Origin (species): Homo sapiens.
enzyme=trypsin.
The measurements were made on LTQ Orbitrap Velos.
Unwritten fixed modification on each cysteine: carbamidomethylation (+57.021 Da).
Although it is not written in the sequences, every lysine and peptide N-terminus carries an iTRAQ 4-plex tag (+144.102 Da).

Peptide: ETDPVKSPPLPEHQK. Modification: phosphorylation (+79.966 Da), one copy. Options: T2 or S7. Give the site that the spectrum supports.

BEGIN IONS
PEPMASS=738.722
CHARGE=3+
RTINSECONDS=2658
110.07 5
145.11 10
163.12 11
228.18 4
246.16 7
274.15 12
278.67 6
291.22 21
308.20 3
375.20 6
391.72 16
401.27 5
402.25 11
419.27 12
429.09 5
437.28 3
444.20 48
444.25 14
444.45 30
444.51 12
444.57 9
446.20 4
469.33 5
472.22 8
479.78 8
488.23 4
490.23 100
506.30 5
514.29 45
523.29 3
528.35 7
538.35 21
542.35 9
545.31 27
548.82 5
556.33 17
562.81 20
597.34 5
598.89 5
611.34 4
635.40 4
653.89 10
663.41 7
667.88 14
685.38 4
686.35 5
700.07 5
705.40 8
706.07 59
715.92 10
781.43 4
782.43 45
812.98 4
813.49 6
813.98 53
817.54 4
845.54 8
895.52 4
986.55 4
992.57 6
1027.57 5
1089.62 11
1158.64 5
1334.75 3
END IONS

ETDPVKS(+79.97)PPLPEHQK, modified at S7. The evidence from b2 at 375.20, b6²⁺ at 479.78 and b3 at 490.23 fits S7 and not T2.

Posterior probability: 0.99
Ions assigned: 110.07 is immonium H; 145.11 is intact tag; 246.16 is a1; 274.15 is b1; 278.67 is y3²⁺; 291.22 is y1; 308.20 is int. PPL; 375.20 is b2; 391.72 is y5²⁺; 401.27 is y2-H2O; 402.25 is y2-NH3; 419.27 is y2; 469.33 is int. PVK; 472.22 is b3-H2O; 479.78 is b6²⁺; 490.23 is b3; 514.29 is b7-H3PO4²⁺; 545.31 is y8²⁺; 556.33 is y3; 562.81 is b8-H3PO4²⁺; 611.34 is b9-H3PO4²⁺; 667.88 is b10-H3PO4²⁺; 685.38 is y4; 686.35 is b5; 706.07 is prec-H3PO4³⁺; 715.92 is y10-H3PO4²⁺; 782.43 is y5; 813.98 is y12-H3PO4²⁺; 895.52 is y6; 992.57 is y7; 1027.57 is b7-H3PO4; 1089.62 is y8; 1158.64 is y9-H3PO4; 1334.75 is b10-H3PO4